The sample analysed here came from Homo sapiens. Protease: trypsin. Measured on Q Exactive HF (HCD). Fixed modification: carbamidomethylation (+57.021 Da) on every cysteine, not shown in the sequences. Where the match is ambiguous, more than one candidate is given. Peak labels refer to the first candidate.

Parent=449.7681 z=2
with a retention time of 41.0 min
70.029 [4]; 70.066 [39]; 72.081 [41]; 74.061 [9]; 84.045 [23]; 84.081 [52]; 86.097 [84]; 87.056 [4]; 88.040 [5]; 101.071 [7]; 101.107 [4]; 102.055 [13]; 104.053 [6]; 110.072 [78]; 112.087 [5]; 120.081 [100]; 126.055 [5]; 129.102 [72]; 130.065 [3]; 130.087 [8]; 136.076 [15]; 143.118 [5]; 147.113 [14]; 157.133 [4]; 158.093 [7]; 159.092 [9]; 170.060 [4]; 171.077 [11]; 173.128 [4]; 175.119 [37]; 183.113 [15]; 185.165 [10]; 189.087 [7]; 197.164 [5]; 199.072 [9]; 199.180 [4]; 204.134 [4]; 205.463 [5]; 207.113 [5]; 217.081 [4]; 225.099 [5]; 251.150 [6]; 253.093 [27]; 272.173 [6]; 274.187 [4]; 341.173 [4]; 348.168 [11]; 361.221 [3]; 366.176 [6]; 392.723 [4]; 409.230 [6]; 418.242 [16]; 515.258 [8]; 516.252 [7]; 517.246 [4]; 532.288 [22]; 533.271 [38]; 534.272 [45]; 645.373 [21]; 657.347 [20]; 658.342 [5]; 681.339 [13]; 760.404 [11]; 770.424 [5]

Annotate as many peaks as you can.
imm. P 70.066, imm. T 74.061, imm. K-NH3 84.081, imm. L/I 86.097, a1 101.107, imm. H 110.072, imm. R-NH3 112.087, imm. F 120.081, y1-NH3 158.093, y1 175.119, y3 409.230, y5 657.347, y6 770.424

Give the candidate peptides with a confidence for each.
KITFPHR [85%]

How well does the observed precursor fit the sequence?
Theoretical m/z = 449.7665, thus error = +3.5 ppm.

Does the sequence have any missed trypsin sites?
Cleavage was missed after K1, for a total of 1.

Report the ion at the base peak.
m/z 120.081 corresponds to imm. F, i.e. the immonium ion of phenylalanine.